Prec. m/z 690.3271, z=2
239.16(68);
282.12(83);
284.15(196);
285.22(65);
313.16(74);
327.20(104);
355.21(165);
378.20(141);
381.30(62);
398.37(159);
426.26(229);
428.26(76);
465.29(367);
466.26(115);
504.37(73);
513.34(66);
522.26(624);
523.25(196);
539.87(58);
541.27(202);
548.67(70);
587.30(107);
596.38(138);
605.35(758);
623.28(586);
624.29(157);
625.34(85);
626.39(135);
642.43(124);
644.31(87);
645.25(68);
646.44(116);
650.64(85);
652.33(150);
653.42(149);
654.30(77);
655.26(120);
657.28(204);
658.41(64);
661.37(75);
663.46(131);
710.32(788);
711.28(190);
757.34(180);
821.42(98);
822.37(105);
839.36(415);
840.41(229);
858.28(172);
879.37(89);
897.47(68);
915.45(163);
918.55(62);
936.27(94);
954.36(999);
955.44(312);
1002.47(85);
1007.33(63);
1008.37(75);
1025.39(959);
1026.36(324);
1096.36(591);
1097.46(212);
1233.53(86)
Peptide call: GLLAADESTGSC[Carbamidomethyl]AK, probability 99%
PTMs: carbamidomethylation on C12 | Formula: C55H94N16O23S | Calculated monoisotopic mass: 1378.6398 Da | Precursor error: -0.1 ppm | Matched intensity: 75% | Bond coverage: 11 of 13
Annotated peaks:
ion	m/z
b3	284.15
a4	327.20
b4	355.21
y3	378.20
b5	426.26
y4	465.29
y4 M+1	466.26
y5	522.26
y11-H2O^2	539.87
b6	541.27
y11^2	548.67
y12-H2O^2	596.38
y12^2	605.35
y6	623.28
y6 M+1	624.29
b7-H2O	652.33
y7	710.32
y7 M+1	711.28
b8	757.34
y8	839.36
b9	858.28
b10-H2O	897.47
b10	915.45
y9	954.36
y9 M+1	955.44
b11	1002.47
y10-H2O	1007.33
y10-NH3	1008.37
y10	1025.39
y10 M+1	1026.36
y11	1096.36
y11 M+1	1097.46
b13	1233.53

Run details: The sample was prepared from Trypanosoma cruzi Dm28c. The digestion used trypsin. The spectra were recorded on LTQ Orbitrap XL ETD. Fragment m/z values are accurate only to about 0.5.